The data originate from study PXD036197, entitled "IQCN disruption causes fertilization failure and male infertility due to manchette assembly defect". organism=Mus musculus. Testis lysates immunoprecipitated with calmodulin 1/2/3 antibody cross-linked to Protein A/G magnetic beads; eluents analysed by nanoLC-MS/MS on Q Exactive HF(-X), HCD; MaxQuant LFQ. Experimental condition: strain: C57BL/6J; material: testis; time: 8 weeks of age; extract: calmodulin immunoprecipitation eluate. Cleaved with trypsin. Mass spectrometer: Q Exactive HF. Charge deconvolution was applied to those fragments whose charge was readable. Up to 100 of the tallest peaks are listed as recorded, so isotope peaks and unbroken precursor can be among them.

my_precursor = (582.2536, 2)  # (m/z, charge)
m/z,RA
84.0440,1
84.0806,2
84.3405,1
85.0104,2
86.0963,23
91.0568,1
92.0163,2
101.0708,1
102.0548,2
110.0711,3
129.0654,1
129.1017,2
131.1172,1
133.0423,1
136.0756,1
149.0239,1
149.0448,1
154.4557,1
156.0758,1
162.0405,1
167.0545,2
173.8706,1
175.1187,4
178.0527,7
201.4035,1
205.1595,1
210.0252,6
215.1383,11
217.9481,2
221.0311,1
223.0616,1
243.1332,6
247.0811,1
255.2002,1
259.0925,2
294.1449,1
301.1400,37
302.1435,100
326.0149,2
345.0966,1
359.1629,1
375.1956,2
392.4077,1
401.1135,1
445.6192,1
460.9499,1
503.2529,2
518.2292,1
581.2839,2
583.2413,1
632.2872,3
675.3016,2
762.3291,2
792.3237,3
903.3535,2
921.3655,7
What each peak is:
175.1187: y1 +R
375.1956: y3 +AE
503.2529: y4 +Q
792.3237: y6 +C[Carbamidomethyl]E
921.3655: y7 +E
243.1332: b2 +IE
903.3535: y7-H2O
215.1383: a2
84.0440: immonium E-H2O
86.0963: immonium L/I
101.0708: immonium Q
102.0548: immonium E
133.0423: immonium C(cam)
Ranked matches:
* IEEC[Carbamidomethyl]EQAER, 99%
PTMs: carbamidomethylation on C4
Monoisotopic mass: 1162.4925 Da
Share of listed intensity explained: 24%
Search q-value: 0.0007
Protein's organism: Mus musculus
Order not fixed by the main ion series: I1-E2, C4-E5, A7-E8